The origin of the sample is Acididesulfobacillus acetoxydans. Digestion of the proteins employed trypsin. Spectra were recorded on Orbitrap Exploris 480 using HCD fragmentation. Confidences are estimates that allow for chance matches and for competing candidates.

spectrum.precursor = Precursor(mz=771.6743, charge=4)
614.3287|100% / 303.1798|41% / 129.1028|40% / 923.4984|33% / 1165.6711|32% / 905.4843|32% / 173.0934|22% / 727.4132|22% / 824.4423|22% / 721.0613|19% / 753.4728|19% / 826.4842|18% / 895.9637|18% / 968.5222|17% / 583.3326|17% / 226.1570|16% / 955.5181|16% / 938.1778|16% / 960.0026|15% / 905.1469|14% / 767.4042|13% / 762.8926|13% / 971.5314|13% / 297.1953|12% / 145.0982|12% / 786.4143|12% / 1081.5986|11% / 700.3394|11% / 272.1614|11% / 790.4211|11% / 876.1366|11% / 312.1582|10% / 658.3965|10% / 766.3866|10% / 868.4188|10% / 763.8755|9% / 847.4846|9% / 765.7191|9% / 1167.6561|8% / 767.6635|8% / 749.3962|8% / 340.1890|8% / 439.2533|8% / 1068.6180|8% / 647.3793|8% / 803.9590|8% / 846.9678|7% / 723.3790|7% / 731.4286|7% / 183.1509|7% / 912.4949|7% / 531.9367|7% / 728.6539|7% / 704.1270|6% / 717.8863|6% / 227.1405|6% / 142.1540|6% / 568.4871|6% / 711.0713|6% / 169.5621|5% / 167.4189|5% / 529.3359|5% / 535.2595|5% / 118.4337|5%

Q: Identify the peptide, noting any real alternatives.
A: TAVVSHQTVPKNESGSPAKPLEVIPVDQR (confidence 99%)

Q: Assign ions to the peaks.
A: {"145.0982": "a2+", "173.0934": "b2+", "226.1570": "internal-PK", "272.1614": "b3+", "297.1953": "internal-PAK", "303.1798": "y2+", "312.1582": "internal-PVD", "340.1890": "internal-PLE", "583.3326": "y10++", "614.3287": "y5+", "647.3793": "y11++", "721.0613": "y20+++", "723.3790": "b7+", "727.4132": "y6+", "728.6539": "y27++++", "731.4286": "y13++", "767.4042": "parent-NH3++++", "786.4143": "b23+++", "824.4423": "b8+", "826.4842": "y7+", "846.9678": "y16++", "876.1366": "y24+++", "895.9637": "b18++", "905.1469": "y25+++", "905.4843": "b9-H2O+", "923.4984": "b9+", "938.1778": "y26+++", "955.5181": "y8+", "960.0026": "b19++", "968.5222": "y18++", "1068.6180": "y9+", "1165.6711": "y10+"}